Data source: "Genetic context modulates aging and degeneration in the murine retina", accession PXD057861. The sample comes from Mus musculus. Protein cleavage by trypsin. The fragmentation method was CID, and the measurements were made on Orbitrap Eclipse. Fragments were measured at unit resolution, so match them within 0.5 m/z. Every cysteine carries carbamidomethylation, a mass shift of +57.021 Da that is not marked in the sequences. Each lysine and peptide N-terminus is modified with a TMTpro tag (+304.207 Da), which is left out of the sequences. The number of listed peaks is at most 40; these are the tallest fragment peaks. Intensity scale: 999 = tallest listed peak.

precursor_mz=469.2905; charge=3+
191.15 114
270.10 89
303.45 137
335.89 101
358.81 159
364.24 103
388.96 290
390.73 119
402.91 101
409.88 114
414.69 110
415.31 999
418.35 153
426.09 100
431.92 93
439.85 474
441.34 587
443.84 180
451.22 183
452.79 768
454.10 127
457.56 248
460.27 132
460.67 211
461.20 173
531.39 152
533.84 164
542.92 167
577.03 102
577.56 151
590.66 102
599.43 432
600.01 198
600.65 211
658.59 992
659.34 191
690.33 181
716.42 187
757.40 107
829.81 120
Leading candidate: LIGQIVSSITA (prob. 0.85)
PTMs: only the fixed ones
Elemental formula: C57[13C]7H113N13[15N]2O19
Share of listed intensity explained: 38%
Termini: one end was not made by the enzyme
Stretches of unproven order: G3-Q4, V6-I9
Marked peaks: 191.15 [y2], 690.33 [y7], 418.35 [b1], 531.39 [b2], 716.42 [b4], 415.31 [b5^2], 658.59 [b10^2], 460.27 [y5-18], 542.92 [b8-18^2], 599.43 [b9-18^2]